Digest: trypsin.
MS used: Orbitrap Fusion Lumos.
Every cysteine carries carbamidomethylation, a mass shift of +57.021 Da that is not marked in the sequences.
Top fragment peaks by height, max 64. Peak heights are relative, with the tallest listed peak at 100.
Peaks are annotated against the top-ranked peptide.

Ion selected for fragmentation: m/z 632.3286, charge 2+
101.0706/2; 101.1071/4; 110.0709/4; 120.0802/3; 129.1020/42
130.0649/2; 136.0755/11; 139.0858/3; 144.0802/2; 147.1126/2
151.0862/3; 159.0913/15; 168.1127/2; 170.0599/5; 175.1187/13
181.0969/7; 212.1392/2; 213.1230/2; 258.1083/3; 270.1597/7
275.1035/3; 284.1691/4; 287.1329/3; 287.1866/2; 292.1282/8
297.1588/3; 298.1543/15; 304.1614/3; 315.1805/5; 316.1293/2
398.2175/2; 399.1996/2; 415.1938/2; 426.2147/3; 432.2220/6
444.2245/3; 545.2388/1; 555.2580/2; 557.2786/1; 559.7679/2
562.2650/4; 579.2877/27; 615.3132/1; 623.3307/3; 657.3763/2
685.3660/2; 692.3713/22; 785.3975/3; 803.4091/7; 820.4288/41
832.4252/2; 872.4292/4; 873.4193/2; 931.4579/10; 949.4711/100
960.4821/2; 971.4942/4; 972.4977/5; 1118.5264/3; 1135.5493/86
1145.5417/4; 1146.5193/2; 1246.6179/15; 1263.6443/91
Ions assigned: 175.12 y(1), 304.16 y(2), 432.22 y(3), 579.29 y(4), 692.37 y(5), 820.43 y(6), 949.47 y(7), 1135.55 y(8), 315.18 b(2), 444.22 b(3), 685.37 b(5), 832.43 b(6), 287.13 y(2)-NH3, 415.19 y(3)-NH3, 562.27 y(4)-NH3, 803.41 y(6)-NH3, 931.46 y(7)-H2O, 1118.53 y(8)-NH3, 559.77 y(8)-NH3^2, 298.15 b(2)-NH3, 426.21 b(3)-H2O, 555.26 b(4)-NH3, 101.11 a(1), 287.19 a(2), 1263.64 precursor, 258.11 int. EQ, 316.13 int. WE, 101.07 immonium Q, 120.08 immonium F, 159.09 immonium W
Interpretation: KWEQIFQER (very strong)
PTMs: none | Elemental formula: C58H86N16O16 | Cleavages seen: 8 of 8 | Order taken from the database: none